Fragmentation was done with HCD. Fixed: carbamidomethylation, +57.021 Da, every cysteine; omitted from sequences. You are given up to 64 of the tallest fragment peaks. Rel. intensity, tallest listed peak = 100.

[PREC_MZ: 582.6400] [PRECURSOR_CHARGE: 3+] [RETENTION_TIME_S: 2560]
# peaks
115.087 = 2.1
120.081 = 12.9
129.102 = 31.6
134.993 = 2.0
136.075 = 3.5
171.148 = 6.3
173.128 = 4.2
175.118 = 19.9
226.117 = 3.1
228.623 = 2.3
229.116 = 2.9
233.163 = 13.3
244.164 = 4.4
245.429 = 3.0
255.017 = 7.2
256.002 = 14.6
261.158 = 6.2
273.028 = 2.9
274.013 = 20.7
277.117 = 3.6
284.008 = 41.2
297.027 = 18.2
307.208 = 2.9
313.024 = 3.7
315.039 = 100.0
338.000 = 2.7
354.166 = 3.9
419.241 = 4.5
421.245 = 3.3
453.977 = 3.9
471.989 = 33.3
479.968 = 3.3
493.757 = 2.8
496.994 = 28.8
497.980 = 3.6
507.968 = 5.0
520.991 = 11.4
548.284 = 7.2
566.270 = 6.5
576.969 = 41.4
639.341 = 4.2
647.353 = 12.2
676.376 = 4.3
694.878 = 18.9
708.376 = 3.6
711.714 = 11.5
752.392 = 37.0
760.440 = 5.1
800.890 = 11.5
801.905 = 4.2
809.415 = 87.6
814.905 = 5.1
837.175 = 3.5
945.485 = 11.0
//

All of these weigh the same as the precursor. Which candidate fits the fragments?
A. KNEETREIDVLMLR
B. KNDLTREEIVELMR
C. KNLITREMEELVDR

B, i.e. KNDLTREEIVELMR. Matched b and y ions: 4 for A, 8 for B and 3 for C.

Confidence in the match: very likely
Fragment assignments: y13++ = 809.415; precursor-NH3+++ = 576.969; y12++ = 752.392; y1 = 175.118; y11++ = 694.878; y5 = 647.353; y13-NH3++ = 800.890; y4 = 548.284; y6 = 760.440; y3 = 419.241; b2-NH3 = 226.117